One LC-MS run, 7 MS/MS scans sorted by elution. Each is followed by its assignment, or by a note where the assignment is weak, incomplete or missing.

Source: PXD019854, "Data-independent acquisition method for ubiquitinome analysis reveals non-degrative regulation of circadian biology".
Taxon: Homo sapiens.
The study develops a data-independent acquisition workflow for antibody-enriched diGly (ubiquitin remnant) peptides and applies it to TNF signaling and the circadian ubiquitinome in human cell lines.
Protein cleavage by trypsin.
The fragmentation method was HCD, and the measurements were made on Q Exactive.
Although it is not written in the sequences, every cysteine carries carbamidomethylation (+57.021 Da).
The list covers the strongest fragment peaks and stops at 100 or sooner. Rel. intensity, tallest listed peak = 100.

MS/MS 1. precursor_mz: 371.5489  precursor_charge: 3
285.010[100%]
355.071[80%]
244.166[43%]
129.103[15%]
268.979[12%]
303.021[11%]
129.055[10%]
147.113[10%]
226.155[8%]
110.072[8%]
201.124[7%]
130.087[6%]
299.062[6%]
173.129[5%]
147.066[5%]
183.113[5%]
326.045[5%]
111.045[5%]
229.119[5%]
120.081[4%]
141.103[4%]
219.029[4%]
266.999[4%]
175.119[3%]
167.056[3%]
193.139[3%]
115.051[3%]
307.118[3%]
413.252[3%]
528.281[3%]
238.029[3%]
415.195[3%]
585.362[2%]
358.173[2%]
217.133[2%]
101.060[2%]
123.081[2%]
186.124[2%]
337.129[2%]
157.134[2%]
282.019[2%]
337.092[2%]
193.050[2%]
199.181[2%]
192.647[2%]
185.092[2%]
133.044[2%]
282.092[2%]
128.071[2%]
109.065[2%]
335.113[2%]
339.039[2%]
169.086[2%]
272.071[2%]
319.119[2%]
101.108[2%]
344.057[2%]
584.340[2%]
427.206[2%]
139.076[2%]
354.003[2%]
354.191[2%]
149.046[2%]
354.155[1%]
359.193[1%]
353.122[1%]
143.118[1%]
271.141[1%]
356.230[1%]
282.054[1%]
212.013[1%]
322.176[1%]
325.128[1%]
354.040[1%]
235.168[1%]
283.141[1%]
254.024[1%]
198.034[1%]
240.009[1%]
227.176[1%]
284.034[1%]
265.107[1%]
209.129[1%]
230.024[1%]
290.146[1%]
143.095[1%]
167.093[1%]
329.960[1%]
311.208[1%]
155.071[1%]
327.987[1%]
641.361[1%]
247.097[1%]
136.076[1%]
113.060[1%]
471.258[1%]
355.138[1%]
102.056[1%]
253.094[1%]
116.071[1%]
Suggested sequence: LDGK(gg)LIDPK, good, 85%
Precursor mass error: +1.0 ppm
Protein: Heterogeneous nuclear ribonucleoprotein D-like (HNRNPDL, O14979)
Stretches of unproven order: L1-D2, G3-K4
Assignments: 101.108 is immonium K, 129.103 is y1-18, 130.087 is y1-17, 147.113 is y1, 201.124 is a2, 226.155 is y2-18, 229.119 is b2, 244.166 is y2, 359.193 is y3, 528.281 is b4, 585.362 is y5, 641.361 is b5

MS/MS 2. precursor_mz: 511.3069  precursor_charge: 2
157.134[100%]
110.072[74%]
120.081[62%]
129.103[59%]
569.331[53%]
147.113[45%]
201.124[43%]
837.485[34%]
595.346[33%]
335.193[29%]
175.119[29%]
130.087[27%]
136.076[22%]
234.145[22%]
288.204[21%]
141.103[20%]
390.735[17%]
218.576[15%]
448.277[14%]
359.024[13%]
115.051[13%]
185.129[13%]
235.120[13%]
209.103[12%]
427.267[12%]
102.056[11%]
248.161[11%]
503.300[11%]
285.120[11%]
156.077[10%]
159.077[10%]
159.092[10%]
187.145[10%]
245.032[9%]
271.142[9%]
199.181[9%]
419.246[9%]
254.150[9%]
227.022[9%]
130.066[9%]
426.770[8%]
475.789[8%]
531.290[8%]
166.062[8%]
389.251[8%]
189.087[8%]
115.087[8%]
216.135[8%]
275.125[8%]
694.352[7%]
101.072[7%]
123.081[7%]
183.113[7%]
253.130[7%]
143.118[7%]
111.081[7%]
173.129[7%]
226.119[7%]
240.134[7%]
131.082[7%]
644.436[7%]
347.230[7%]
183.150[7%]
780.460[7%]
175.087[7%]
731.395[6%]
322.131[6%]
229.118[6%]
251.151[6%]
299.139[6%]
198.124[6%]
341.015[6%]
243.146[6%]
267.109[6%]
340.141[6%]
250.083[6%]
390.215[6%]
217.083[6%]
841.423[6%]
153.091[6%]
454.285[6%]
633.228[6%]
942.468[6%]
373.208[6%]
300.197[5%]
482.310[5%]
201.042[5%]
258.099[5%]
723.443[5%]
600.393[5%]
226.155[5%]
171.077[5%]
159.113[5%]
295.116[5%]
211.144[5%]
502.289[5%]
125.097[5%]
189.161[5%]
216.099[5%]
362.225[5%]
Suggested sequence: AIK(gg)FLSTK, firm, 98%
Precursor mass error: +2.4 ppm
Protein: Apoptosis inhibitor 5 (API5, Q9BZZ5)
Stretches of unproven order: none
Assignments: 120.081 is immonium F, 129.103 is y1-18, 130.087 is y1-17, 147.113 is y1, 157.134 is a2, 185.129 is b2, 248.161 is y2, 335.193 is y3, 419.246 is y6^2+, 427.267 is b3, 448.277 is y4, 475.789 is y7^2+, 503.300 is IK(gg)F internal, 595.346 is y5, 837.485 is y6

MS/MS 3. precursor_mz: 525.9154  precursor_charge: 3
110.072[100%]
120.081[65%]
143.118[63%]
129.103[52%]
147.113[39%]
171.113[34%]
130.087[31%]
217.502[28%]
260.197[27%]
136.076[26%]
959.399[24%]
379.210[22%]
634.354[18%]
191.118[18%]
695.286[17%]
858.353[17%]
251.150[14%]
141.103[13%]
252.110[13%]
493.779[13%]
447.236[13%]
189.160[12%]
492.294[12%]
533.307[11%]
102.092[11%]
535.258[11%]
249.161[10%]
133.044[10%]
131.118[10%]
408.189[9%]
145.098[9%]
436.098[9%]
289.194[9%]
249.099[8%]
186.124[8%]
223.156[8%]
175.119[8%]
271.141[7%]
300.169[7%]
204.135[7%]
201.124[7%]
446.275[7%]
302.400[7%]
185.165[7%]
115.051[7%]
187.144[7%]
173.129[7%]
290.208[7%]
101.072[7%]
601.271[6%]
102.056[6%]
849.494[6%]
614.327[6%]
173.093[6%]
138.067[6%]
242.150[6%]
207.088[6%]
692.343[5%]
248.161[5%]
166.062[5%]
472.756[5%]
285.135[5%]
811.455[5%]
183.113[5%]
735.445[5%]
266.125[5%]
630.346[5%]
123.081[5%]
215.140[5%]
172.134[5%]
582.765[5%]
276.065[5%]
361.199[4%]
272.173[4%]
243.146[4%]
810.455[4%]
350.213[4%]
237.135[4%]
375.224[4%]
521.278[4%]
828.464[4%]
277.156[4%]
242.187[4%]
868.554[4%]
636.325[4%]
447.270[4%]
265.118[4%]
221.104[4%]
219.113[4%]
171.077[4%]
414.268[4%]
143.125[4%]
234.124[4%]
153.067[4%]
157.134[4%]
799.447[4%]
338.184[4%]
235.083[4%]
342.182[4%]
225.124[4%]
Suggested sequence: unassigned

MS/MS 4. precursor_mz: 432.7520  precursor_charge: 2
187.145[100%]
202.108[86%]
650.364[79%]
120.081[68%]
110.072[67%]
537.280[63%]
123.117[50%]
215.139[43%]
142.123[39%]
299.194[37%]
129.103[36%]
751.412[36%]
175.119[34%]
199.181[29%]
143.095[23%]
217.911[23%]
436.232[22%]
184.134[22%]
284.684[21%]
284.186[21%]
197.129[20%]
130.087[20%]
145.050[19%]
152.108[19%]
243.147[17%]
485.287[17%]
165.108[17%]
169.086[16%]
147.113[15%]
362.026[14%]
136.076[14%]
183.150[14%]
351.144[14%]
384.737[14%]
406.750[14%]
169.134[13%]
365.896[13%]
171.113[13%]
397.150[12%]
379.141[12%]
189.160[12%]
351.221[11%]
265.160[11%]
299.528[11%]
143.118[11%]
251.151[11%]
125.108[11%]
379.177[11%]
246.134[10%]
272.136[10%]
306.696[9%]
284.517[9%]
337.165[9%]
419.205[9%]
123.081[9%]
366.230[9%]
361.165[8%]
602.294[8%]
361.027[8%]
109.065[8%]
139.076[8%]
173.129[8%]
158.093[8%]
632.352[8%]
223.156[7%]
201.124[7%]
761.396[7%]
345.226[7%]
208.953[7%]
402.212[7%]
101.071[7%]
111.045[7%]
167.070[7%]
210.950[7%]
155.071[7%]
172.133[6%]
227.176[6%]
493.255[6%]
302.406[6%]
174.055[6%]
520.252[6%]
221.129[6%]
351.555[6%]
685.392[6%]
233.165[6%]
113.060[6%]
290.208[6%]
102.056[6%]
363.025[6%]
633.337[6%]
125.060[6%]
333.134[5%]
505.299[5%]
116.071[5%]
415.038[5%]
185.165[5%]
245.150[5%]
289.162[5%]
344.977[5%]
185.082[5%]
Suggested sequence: LTLTFNR, firm, 98%
Precursor mass error: +3.4 ppm
Protein: ATP synthase F(1) complex subunit gamma, mitochondrial (ATP5F1C, P36542)
Stretches of unproven order: none
Assignments: 120.081 is immonium F, 158.093 is y1-17, 175.119 is y1, 187.145 is a2, 197.129 is b2-18, 215.139 is b2, 272.136 is y2-17, 289.162 is y2, 419.205 is y3-17, 436.232 is y3, 520.252 is y4-17, 537.280 is y4, 632.352 is y5-18, 633.337 is y5-17, 650.364 is y5, 751.412 is y6

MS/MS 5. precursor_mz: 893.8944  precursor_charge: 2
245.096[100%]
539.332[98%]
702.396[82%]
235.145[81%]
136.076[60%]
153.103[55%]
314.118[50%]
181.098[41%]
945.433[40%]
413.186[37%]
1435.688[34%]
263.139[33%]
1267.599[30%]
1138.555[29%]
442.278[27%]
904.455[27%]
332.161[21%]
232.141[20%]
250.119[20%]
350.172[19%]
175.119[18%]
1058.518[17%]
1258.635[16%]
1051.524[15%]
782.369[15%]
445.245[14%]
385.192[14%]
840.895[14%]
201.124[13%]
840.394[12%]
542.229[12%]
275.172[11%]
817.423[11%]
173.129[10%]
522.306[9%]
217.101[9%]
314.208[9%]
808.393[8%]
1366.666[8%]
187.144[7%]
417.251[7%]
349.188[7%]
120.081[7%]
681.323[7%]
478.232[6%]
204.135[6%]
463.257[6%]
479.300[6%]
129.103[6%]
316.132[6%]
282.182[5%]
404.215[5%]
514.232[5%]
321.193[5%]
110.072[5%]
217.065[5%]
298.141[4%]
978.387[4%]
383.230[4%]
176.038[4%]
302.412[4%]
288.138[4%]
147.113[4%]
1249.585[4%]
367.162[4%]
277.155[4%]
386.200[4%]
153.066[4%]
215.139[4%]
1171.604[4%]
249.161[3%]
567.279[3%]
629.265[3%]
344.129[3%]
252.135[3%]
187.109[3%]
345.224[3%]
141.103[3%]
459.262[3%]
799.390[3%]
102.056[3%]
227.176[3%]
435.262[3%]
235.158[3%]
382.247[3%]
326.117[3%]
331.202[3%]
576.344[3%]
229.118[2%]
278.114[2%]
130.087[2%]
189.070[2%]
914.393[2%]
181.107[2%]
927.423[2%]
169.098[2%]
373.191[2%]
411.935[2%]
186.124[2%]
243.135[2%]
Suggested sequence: unidentified

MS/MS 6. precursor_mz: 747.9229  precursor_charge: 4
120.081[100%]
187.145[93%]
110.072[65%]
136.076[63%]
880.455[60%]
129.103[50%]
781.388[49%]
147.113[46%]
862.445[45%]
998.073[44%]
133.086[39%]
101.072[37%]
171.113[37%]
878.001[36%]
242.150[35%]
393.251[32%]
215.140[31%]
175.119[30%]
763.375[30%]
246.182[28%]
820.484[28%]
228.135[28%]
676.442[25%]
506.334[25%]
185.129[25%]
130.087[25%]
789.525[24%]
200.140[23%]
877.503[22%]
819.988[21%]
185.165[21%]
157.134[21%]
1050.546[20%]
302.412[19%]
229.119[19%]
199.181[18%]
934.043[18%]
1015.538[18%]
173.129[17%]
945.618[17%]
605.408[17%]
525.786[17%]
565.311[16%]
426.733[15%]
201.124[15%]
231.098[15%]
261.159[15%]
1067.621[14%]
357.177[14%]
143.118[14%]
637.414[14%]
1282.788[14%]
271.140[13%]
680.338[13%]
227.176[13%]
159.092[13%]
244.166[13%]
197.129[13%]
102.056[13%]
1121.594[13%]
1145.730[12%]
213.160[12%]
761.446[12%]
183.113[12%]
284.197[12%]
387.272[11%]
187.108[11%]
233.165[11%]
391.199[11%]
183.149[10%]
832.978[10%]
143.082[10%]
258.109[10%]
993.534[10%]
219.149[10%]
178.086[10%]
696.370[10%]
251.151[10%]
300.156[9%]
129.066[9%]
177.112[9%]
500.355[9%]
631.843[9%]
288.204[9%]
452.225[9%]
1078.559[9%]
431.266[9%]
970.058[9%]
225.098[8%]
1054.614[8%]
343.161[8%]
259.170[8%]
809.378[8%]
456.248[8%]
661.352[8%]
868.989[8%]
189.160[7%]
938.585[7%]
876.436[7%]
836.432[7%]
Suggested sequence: none found

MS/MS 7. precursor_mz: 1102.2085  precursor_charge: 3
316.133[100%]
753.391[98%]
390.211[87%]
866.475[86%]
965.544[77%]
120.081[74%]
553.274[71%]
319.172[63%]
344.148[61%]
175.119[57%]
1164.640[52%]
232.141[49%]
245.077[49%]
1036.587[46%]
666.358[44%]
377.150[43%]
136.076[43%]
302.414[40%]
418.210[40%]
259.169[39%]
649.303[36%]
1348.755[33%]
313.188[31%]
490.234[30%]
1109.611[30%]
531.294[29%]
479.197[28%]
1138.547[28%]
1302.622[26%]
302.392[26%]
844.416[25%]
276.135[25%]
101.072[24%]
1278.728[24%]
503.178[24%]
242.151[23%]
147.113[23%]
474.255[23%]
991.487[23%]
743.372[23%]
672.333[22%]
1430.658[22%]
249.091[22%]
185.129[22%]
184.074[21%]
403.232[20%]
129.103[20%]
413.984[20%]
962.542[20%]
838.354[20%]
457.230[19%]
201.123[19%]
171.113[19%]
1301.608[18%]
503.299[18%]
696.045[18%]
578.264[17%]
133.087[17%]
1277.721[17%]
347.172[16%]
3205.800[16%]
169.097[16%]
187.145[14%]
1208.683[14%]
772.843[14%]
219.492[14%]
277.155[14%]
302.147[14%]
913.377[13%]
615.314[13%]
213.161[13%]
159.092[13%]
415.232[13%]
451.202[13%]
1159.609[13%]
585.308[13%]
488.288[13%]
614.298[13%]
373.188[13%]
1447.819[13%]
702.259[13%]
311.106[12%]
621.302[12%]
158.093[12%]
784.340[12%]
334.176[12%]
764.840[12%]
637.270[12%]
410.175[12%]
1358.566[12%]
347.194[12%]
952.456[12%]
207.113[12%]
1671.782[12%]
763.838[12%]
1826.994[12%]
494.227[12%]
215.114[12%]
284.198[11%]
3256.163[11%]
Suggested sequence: no peptide assigned